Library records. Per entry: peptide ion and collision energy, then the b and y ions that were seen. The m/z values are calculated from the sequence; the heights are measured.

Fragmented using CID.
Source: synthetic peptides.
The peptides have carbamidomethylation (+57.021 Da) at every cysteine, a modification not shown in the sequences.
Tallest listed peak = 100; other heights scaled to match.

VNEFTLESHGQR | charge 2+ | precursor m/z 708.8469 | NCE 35
214.119 6 b2
303.178 5 y2
343.161 19 b3
357.170 1 y6++
360.199 29 y3
413.712 5 y7++
464.236 9 y8++
490.230 8 b4
497.258 36 y4
529.251 4 b9++
537.770 29 y9++
584.290 100 y5
591.277 5 b5
602.291 42 y10++
621.791 2 b11++
659.313 46 y11++
713.333 8 y6
826.417 57 y7
833.404 7 b7
920.436 2 b8
927.464 86 y8
1057.495 15 b9
1074.533 42 y9
1114.516 4 b10
1203.575 16 y10
1242.575 8 b11
1317.618 1 y11

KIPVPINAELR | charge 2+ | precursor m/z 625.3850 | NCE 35
175.119 1 y1
242.186 9 b2
268.184 1 b5++
288.203 9 y2
339.239 1 b3
358.208 1 y6++
381.747 1 b7++
406.735 22 y7++
417.246 1 y3
417.266 1 b8++
438.307 5 b4
456.269 2 y8++
488.283 1 y4
504.795 42 y9++
535.360 1 b5
538.329 1 b10++
561.338 42 y10++
602.326 4 y5
648.444 1 b6
715.410 1 y6
762.487 1 b7
812.462 52 y7
833.524 1 b8
911.531 2 y8
962.567 10 b9
1008.584 100 y9
1075.651 1 b10
1121.668 6 y10

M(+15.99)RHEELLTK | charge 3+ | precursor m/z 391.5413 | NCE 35
147.113 28 y1
152.576 3 b2++
181.126 3 y3++
221.105 21 b3++
237.668 4 y4++
248.160 36 y2
285.626 44 b4++
302.189 8 y5++
304.144 19 b2
350.148 98 b5++
361.245 100 y3
366.711 25 y6++
406.690 91 b6++
435.240 15 y7++
441.203 59 b3
474.329 43 y4
513.291 63 y8++
513.755 73 b8++
570.245 7 b4
603.371 24 y5
699.288 12 b5
732.414 16 y6
812.372 11 b6
869.473 1 y7
925.456 3 b7

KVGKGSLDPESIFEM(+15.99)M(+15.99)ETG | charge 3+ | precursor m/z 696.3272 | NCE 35
207.147 1 b4++
228.171 2 b2
279.174 1 b6++
285.192 1 b3
306.130 1 y3
335.716 3 b7++
393.229 30 b8++
413.287 2 b4
453.165 4 y4
470.309 2 b5
506.277 21 b10++
549.793 15 b11++
557.341 3 b6
600.200 8 y5
606.335 50 b12++
670.425 6 b7
679.869 39 b13++
729.243 6 y6
744.391 31 b14++
785.452 20 b8
817.908 30 b15++
876.311 24 y7
882.504 3 b9
891.426 24 b16++
901.895 3 y16++
930.406 4 y17++
955.947 100 b17++
979.940 5 y18++
989.395 4 y8
1006.471 3 b18++
1011.547 2 b10
1076.427 5 y9
1098.579 2 b11
1205.470 1 y10
1211.663 2 b12
1302.523 7 y11
1358.731 1 b13
1417.550 2 y12
1487.774 1 b14
1530.634 1 y13

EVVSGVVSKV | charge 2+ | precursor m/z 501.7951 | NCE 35
229.118 14 b2
246.181 12 y2
266.179 1 y5++
328.187 7 b3
333.213 46 y3
338.205 2 y7++
387.740 18 y8++
415.219 5 b4
432.282 100 y4
437.274 3 y9++
443.256 53 b9++
472.240 4 b5
531.350 6 y5
571.309 22 b6
588.372 30 y6
670.377 13 b7
675.404 48 y7
757.409 9 b8
774.472 34 y8
873.540 1 y9
885.504 21 b9

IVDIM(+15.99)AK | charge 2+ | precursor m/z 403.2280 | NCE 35
147.113 1 y1
213.160 27 b2
218.150 1 y2
297.152 1 y5++
328.187 3 b3
346.686 1 y6++
365.185 2 y3
441.271 1 b4
478.269 4 y4
588.306 1 b5
593.296 100 y5
659.343 1 b6
692.365 8 y6

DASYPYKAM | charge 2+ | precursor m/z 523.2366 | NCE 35
150.058 1 y1
187.071 4 b2
221.095 4 y2
274.103 9 b3
305.157 3 y5++
349.190 2 y3
386.689 3 y6++
413.193 1 b7++
430.205 6 y7++
437.167 14 b4
448.711 2 b8++
465.723 1 y8++
512.254 3 y4
534.219 1 b5
609.307 100 y5
697.283 2 b6
772.370 18 y6
825.378 8 b7
859.402 14 y7
896.415 19 b8
930.439 1 y8

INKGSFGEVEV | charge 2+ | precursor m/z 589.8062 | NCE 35
228.134 6 b2
247.129 10 y2
324.179 1 b6++
346.197 8 y3
352.690 1 b7++
356.229 4 b3
413.251 2 b4
417.211 2 b8++
466.745 9 b9++
475.240 5 y4
476.243 1 y9++
500.283 11 b5
531.267 100 b10++
532.261 18 y5
533.264 5 y10++
647.351 15 b6
679.330 8 y6
704.373 3 b7
766.362 2 y7
823.383 8 y8
833.415 20 b8
932.484 46 b9
951.478 11 y9
1061.526 9 b10
1065.521 4 y10

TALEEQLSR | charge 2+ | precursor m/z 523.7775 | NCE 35
173.092 16 b2
175.119 5 y1
262.151 27 y2
286.176 15 b3
316.672 1 y5++
375.235 16 y3
381.193 1 y6++
415.219 18 b4
437.735 100 y7++
473.254 5 y8++
503.294 22 y4
544.261 6 b5
632.336 59 y5
672.320 8 b6
761.379 74 y6
785.404 19 b7
872.436 6 b8
874.463 77 y7
945.500 2 y8

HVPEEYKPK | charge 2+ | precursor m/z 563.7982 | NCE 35
232.119 1 b4++
237.135 32 b2
244.166 1 y2
268.166 1 y4++
372.261 1 y3
378.172 1 b6++
397.208 1 y6++
442.219 1 b7++
445.735 1 y7++
463.230 1 b4
490.745 1 b8++
495.269 3 y8++
535.324 2 y4
592.273 2 b5
664.366 1 y5
755.336 1 b6
793.409 1 y6
883.431 4 b7
890.462 100 y7
980.484 1 b8
989.530 2 y8

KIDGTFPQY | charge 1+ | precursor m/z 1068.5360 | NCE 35
310.140 1 y2
357.213 4 b3
407.193 42 y3
414.235 1 b4
515.282 5 b5
554.261 19 y4
655.309 1 y5
662.351 100 b6
712.330 14 y6
759.404 7 b7
827.357 4 y7
887.462 40 b8
940.441 6 y8

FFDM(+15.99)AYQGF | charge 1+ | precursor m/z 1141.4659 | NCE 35
351.166 2 y3
410.171 7 b3
514.230 5 y4
557.206 9 b4
585.267 5 y5
628.244 23 b5
732.302 7 y6
791.307 71 b6
847.329 12 y7
919.365 100 b7
976.387 43 b8
994.398 2 y8